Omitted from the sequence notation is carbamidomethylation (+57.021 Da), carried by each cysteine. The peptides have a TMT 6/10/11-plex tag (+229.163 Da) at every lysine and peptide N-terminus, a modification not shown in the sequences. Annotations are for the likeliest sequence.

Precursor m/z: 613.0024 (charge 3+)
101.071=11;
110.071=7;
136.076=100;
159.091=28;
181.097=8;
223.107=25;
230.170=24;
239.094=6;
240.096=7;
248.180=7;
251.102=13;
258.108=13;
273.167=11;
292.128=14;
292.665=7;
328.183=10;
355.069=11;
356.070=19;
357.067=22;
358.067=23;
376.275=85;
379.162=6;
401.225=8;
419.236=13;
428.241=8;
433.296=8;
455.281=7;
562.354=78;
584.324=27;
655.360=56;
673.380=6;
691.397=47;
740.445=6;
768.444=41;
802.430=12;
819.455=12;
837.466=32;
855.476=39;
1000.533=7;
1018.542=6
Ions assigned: y1 376.275, y2 562.354, y3 691.397, y4 819.455, b2 455.281, b3 584.324, b4 655.360, b5 768.444, b6 855.476, b7 1018.542, y2-NH3++ 273.167, y3-H2O 673.380, y4-NH3 802.430, y4-H2O++ 401.225, b6-H2O 837.466, b7-H2O 1000.533, a5 740.445, int. SY-CO 223.107, int. QE-H2O 240.096, int. SY 251.102, int. QE 258.108, int. YQ 292.128, int. SYQ 379.162, Imm-Q 101.071, Imm-Y 136.076, Imm-W 159.091, whole tag 230.170
Proposed sequence: PQEAISYQEWK (prob. 99%)
Modifications: only the fixed ones | Share of listed intensity explained: 83% | Cleavages seen: 9 of 10 | Source protein: Sulfide/dihydroorotate dehydrogenase-like FAD/NAD-binding protein (DQK91_19930, A0A6P1ZEJ7) | Location: 270-280 | Taxon: Oceanidesulfovibrio marinus | Neutral mass: 1835.985 Da

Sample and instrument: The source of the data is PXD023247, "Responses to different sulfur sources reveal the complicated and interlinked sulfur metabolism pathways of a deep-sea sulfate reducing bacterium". Origin (species): Oceanidesulfovibrio marinus. Sample details: run type: fraction series; strain: CS1; material: cells. Protease used: trypsin. Acquisition: HCD on Q Exactive Plus.